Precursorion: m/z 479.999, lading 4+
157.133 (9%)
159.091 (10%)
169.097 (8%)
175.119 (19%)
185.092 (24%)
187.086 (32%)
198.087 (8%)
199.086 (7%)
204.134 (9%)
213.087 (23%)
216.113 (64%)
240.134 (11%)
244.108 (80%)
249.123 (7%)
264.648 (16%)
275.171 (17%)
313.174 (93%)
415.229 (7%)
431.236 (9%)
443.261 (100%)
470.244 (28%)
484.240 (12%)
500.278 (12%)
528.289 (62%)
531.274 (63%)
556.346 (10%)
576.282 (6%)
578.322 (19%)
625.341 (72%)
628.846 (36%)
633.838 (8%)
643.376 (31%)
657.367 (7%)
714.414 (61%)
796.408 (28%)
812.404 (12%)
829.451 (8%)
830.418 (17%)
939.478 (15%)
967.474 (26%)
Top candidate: IPDPGDRFLGSHPPNAAR
Certainty: probable
Also possible: n/a
Modifications: none
Calculated mass: 1915.9653 Da
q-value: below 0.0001
Taxon: Ruegeria pomeroyi
Residues the ladder does not order: I1-D3, P4-H12, N15-A17
Fragment annotation:
175.119,y(1)
431.236,y(4)
528.289,y(5)
264.648,y(5)²⁺
625.341,y(6)
313.174,y(6)²⁺
796.408,y(15)²⁺
531.274,y(15)³⁺

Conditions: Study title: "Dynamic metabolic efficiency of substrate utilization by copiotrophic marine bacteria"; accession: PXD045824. Species in the dataset: Alteromonas macleodii and Ruegeria pomeroyi DSS-3. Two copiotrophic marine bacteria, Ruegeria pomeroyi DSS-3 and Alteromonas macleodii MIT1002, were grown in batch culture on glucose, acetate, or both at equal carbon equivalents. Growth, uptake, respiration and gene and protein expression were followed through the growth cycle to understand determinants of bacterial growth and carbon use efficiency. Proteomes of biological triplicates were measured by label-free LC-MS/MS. Enzymatic digestion was performed using trypsin. Spectrometer: Orbitrap Fusion.